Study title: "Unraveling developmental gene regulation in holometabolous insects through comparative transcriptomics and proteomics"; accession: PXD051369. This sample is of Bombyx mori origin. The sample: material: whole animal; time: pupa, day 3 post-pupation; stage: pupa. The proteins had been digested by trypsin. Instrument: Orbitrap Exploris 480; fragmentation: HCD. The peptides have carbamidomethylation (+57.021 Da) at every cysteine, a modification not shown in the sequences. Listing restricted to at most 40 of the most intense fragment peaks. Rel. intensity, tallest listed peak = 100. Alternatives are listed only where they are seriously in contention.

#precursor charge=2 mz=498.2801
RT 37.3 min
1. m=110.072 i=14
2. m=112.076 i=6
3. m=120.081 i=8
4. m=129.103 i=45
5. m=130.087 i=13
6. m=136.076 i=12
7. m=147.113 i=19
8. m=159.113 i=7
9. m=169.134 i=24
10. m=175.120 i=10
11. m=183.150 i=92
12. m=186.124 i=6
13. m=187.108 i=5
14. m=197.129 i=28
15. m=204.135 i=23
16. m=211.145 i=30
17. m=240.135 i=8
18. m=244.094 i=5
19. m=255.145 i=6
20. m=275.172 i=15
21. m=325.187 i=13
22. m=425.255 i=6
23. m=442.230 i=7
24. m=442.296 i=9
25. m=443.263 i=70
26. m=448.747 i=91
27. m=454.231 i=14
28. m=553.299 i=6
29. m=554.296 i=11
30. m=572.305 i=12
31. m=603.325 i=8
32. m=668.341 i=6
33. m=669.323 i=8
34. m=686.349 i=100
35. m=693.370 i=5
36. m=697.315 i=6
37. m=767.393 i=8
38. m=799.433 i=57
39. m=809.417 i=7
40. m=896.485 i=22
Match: VPINEPAAGK
P(correct): 99%
Runners-up: none in contention
PTMs: none | Formula: C44H74N12O14 | Mass error: +0.9 ppm | Bond coverage: 8 of 9 | Protein match: 4-hydroxyphenylpyruvate dioxygenase (A0A8R2G765) | Precursor neutral mass: 994.546 Da | Order taken from the database: P6-A7
Ion assignments: 147.113 -> y_1, 204.135 -> y_2, 275.172 -> y_3, 443.263 -> y_5, 572.305 -> y_6, 686.349 -> y_7, 799.433 -> y_8, 896.485 -> y_9, 448.747 -> y_9²⁺, 197.129 -> b_2, 553.299 -> b_5, 129.103 -> y_1-H2O, 130.087 -> y_1-NH3, 186.124 -> y_2-H2O, 187.108 -> y_2-NH3, 554.296 -> y_6-H2O, 668.341 -> y_7-H2O, 669.323 -> y_7-NH3, 169.134 -> a_2, 183.150 -> internal PI-CO, 211.145 -> internal PI, 240.135 -> internal PAA, 244.094 -> internal NE, 325.187 -> internal PIN, 454.231 -> internal PINE